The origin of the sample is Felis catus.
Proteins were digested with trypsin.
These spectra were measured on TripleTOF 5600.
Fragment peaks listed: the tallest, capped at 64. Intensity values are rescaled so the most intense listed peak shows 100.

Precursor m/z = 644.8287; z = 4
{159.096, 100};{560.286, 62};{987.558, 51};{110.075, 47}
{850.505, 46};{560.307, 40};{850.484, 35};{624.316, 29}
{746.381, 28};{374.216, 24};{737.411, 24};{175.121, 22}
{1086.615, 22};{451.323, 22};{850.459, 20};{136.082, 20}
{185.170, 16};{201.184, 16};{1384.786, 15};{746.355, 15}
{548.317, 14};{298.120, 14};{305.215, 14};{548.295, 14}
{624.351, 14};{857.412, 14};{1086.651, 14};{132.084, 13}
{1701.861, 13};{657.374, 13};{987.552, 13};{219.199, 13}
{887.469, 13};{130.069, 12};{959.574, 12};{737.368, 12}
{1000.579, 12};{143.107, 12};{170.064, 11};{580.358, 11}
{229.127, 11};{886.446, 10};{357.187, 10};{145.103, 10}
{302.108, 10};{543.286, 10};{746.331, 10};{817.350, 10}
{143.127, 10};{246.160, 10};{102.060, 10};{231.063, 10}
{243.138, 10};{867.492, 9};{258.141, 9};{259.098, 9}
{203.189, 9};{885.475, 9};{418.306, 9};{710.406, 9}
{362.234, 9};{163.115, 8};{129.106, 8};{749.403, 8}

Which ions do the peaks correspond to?
175.12  y1 +R
246.16  y2 +A
374.22  y3 +Q
560.29  y4 +W
746.38  y5 +W
737.41  b4
850.51  b5 +L
987.56  b6 +H
1086.62  b7 +V
657.37  b9^2+ +IN
1384.79  b10 +A
1701.86  b13 +SDD
229.13  y2-17
357.19  y3-17
857.41  y6-18
305.22  intact tag

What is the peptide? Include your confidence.
(+304.21)-FGDILHVINASDDEWWQAR (prob. 0.90)

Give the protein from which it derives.
Disks large homolog 1 (DLG1, A0ABI7X870), residues 609 to 627.

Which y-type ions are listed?
y1, y2, y3, y4 and y5.